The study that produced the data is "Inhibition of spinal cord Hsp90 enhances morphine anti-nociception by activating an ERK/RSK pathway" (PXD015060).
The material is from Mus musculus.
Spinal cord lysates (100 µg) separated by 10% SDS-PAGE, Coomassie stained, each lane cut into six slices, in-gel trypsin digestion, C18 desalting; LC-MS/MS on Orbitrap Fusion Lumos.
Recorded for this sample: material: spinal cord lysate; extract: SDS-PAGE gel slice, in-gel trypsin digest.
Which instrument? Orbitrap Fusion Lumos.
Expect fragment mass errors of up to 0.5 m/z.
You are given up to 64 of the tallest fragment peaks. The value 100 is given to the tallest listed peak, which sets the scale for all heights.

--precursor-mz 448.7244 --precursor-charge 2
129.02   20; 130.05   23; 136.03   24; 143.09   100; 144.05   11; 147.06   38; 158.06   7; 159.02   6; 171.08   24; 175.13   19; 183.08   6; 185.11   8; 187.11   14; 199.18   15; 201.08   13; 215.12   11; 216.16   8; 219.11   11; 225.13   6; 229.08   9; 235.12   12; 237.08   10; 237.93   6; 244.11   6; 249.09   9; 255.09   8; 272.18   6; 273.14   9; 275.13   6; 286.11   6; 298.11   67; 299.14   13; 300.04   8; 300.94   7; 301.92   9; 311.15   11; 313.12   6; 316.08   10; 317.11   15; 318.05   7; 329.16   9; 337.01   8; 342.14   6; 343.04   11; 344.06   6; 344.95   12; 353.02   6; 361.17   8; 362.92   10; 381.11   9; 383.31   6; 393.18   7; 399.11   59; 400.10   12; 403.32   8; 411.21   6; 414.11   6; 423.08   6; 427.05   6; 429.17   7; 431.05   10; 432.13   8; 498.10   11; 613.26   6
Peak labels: 129.02: y1-18, 143.09: a2, 147.06: y1, 171.08: b2, 298.11: y5-18^2, 317.11: y3, 381.11: b4-18, 399.11: b4, 498.10: y4, 613.26: y5
Top candidate: GLLDT[Phospho]VAK
Posterior probability: 90%
Also possible: none in contention
Theoretical neutral mass: 895.4416 Da | Neutral mass: 895.434 Da